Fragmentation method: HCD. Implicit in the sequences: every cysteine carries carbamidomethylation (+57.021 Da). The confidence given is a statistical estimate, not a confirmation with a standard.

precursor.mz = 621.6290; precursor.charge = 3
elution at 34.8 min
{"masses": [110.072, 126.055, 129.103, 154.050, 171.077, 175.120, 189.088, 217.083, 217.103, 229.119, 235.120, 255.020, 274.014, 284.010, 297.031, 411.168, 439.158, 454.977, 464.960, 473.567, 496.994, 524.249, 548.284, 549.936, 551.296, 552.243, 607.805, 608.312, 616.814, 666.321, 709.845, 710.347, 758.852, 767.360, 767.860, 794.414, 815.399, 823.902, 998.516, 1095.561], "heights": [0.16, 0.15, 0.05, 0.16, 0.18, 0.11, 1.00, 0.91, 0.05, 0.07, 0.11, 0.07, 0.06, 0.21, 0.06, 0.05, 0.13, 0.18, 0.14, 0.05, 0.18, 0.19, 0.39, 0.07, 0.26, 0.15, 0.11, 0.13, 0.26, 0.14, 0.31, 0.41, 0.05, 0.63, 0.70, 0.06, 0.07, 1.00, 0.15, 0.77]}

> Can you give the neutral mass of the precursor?
1861.865 Da, calculated as (m/z − 1.00728) × 3.

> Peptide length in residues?
The peptide has 16 residues.

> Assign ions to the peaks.
175.120	y1
551.296	y4
666.321	y5
794.414	y6
998.516	y8
1095.561	y9
548.284	y9++
616.814	y10++
709.845	y12++
767.360	y13++
823.902	y14++
217.083	b2
607.805	y10-H2O++
758.852	y13-NH3++
189.088	a2
229.119	int. LD
235.120	int. HP
439.158	int. DADH
110.072	H immonium
608.312	y10-H2O++ M+1
710.347	y12++ M+1
767.860	y13++ M+1

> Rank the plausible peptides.
* SELDADHPGFKDNVYR, confident

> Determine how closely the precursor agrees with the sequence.
Referenced to the computed m/z of 621.6271, the error is +3.0 ppm.

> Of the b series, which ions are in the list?
b2.